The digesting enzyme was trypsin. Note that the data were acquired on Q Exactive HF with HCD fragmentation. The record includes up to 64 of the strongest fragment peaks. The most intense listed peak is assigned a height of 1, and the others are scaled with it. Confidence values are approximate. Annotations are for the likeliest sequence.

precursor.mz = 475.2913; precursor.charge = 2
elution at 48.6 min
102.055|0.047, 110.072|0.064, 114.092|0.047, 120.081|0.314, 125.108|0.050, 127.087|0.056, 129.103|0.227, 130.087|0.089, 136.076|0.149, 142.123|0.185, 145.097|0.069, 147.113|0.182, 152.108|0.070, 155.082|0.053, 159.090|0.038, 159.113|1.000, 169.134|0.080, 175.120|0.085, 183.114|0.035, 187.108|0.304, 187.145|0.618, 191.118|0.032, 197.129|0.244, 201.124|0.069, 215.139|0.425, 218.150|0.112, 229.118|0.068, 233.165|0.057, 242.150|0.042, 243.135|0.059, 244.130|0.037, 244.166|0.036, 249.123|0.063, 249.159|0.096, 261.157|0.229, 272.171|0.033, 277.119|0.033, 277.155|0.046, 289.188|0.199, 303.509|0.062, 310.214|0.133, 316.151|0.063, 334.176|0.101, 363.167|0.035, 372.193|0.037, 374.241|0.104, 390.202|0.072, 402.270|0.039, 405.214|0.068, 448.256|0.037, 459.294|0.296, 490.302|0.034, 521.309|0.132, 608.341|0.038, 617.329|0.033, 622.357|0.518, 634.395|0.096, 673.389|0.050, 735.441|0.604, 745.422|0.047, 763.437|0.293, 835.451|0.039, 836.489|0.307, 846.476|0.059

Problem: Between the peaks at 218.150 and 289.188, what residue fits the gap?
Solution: Measured gap 71.038 versus residue mass 71.037: a match to alanine (A).

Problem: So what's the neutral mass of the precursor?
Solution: 948.568 Da, calculated as (m/z − 1.00728) × 2.

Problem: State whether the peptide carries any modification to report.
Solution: No, none.

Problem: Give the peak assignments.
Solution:
- y_1, 147.113
- y_2, 218.150
- y_3, 289.188
- y_4, 402.270
- y_5, 459.294
- y_6, 622.357
- y_7, 735.441
- y_8, 836.489
- b_2, 215.139
- y_1-18, 129.103
- y_1-17, 130.087
- y_2-17, 201.124
- b_2-18, 197.129
- b_3-18, 310.214
- a_2, 187.145
- internal-GIA, 242.150
- internal-LY-28, 249.159
- internal-LY, 277.155
- internal-LYG, 334.176
- internal-YGIA, 405.214
- imm(Y), 136.076

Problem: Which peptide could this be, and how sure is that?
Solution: LTLYGIAAK [99%]

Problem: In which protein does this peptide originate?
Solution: Anti-sigma B factor RsbW (rsbW, A0ABT6TL62, Cohnella hashimotonis), residues 23 to 31.

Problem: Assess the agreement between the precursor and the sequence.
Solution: Against the calculated m/z of 475.2895, the error is +3.8 ppm.